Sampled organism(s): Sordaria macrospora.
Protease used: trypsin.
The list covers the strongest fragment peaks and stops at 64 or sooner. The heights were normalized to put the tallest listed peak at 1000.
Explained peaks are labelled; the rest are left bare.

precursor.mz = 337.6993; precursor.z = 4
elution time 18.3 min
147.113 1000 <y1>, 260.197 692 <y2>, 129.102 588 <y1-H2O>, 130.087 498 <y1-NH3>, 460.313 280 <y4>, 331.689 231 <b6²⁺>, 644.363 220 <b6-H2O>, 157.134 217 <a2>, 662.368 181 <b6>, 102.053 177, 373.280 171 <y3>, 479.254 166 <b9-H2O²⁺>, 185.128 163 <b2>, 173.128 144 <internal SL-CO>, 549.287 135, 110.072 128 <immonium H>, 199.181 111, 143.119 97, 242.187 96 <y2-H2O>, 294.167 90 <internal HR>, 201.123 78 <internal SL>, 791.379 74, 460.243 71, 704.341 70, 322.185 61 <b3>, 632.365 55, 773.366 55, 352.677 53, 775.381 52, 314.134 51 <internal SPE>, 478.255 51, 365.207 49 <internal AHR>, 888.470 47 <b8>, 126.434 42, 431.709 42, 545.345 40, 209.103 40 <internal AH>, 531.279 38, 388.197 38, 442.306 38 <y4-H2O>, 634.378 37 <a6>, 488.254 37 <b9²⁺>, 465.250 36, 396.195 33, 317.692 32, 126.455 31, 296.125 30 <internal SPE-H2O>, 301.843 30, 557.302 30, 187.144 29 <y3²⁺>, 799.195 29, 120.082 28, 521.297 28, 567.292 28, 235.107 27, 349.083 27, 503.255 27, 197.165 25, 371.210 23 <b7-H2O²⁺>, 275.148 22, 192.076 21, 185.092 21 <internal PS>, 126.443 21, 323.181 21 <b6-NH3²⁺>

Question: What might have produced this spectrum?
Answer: IAHRPSPESLIK, probability 0.99

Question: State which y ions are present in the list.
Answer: y1, y2, y3 and y4.

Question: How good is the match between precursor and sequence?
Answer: With a calculated m/z of 337.6990, the error comes to +0.8 ppm.